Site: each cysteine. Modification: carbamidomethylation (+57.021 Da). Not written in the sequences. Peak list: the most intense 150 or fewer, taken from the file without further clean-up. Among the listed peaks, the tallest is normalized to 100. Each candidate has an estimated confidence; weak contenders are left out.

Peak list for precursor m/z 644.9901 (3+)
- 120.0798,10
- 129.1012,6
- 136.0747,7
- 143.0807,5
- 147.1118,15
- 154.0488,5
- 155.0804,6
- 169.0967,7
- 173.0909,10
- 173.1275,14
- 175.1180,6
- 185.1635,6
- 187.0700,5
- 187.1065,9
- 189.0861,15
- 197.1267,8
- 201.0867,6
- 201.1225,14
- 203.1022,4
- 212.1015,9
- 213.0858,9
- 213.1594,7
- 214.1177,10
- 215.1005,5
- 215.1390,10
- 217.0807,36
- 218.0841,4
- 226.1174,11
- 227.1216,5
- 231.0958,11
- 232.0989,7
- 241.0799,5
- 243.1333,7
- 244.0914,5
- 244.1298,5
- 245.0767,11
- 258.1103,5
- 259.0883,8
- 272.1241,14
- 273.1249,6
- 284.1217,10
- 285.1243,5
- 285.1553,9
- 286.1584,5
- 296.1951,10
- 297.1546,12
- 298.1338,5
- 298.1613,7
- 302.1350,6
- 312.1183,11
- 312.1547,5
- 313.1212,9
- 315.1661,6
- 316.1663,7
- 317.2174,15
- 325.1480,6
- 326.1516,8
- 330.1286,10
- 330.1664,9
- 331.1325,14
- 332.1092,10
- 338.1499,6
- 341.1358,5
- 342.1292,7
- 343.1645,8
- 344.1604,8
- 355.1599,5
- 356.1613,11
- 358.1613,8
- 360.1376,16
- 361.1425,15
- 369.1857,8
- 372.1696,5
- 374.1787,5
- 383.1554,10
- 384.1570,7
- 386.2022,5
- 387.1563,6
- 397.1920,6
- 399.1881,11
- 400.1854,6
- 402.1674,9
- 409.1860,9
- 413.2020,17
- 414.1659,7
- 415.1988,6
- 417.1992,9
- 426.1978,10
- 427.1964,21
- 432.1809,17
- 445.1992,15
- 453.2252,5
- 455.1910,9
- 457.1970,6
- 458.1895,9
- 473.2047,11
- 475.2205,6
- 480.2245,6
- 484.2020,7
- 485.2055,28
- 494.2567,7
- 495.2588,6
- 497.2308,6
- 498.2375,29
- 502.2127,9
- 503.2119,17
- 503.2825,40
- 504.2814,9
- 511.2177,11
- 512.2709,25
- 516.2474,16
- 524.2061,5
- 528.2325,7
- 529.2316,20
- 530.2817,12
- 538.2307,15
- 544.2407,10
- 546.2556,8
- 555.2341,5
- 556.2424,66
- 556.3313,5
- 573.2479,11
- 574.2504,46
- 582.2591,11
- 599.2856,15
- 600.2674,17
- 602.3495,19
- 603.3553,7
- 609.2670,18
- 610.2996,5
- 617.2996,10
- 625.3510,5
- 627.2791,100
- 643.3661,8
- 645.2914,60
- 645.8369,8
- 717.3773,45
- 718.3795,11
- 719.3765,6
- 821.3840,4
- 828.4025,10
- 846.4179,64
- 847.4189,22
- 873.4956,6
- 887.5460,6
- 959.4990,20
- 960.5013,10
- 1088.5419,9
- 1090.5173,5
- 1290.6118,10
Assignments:
147.1118	y1
317.2174	y3
503.2825	y5
602.3495	y6
717.3773	y7
846.4179	y8
959.4990	y9
1088.5419	y10
1290.6118	y12
217.0807	b2
330.1664	b3
530.2817	b5
643.3661	b6
129.1012	y1-H2O
828.4025	y8-H2O
415.1988	y8-NH3(2+)
312.1547	b3-H2O
413.2020	b4-H2O
512.2709	b5-H2O
625.3510	b6-H2O
189.0861	a2
244.0914	internal GEG
272.1241	internal DVG
332.1092	internal SDE
358.1613	internal DEL
218.0841	b2 iso1
273.1249	internal DVG iso1
504.2814	y5 iso1
603.3553	y6 iso1
718.3795	y7 iso1
719.3765	y7 iso2
847.4189	y8 iso1
960.5013	y9 iso1
Top hit: SEITVLSDELEDVGEGLK
Estimated confidence: 99%
Elemental formula: C82H137N19O34; Calculated monoisotopic mass: 1931.9575 Da; Intensity explained: 28%; Cleavages seen: 12 of 17; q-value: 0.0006; Precursor neutral mass: 1931.948 Da

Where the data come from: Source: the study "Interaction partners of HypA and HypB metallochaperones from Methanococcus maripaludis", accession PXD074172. Source organism: Methanococcus maripaludis. Strep-tagged bait proteins purified on Strep-Tactin resin; bait-containing fractions combined and processed (some as gel bands); LC-MS/MS on Orbitrap Fusion Lumos. Sample conditions: material: Strep-Tactin affinity-purified protein complexes. The sample was digested using trypsin. The data come from Orbitrap Fusion Lumos.